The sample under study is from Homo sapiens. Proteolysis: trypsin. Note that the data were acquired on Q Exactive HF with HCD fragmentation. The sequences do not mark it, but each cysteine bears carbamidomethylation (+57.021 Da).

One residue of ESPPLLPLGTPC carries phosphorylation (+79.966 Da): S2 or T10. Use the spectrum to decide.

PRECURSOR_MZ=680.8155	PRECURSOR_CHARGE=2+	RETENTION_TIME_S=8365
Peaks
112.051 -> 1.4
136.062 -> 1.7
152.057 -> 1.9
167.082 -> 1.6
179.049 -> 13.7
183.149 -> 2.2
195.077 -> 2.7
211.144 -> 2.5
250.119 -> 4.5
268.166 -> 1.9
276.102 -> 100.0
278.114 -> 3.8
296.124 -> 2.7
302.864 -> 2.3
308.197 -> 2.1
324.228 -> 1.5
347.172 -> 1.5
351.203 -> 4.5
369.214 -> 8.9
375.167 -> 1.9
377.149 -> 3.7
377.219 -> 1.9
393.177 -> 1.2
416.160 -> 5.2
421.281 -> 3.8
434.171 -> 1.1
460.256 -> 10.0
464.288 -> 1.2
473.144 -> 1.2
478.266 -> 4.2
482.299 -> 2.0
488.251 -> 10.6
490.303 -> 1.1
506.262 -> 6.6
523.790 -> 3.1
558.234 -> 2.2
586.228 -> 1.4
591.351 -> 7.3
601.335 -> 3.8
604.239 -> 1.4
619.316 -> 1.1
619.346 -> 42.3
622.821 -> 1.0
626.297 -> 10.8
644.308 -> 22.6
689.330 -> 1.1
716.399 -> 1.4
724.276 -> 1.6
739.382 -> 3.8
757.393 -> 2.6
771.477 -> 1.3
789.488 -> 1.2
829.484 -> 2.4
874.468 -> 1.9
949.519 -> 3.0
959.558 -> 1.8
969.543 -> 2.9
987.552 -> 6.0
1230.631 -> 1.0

A modification at S2 accounts for y3 at 377.149, y6 at 644.308 and y7 at 757.393, whereas one at T10 does not. S2 carries the modification: ES[Phospho]PPLLPLGTPC.

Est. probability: 0.99
Peak labels:
* 179.05 = y1
* 276.10 = y2
* 377.15 = y3
* 434.17 = y4
* 644.31 = y6
* 757.39 = y7
* 604.24 = b5
* 416.16 = y4-H2O
* 626.30 = y6-H2O
* 739.38 = y7-H2O
* 949.52 = y9-H2O
* 296.12 = b3-H3PO4
* 393.18 = b4-H3PO4
* 473.14 = b4-H2O
* 506.26 = b5-H3PO4
* 586.23 = b5-H2O
* 619.35 = b6-H3PO4
* 716.40 = b7-H3PO4
* 829.48 = b8-H3PO4
* 987.55 = b10-H3PO4
* 183.15 = internal-PL-CO
* 211.14 = internal-PL
* 268.17 = internal-PLG
* 308.20 = internal-PPL
* 324.23 = internal-PLL
* 369.21 = internal-PLGT
* 421.28 = internal-PPLL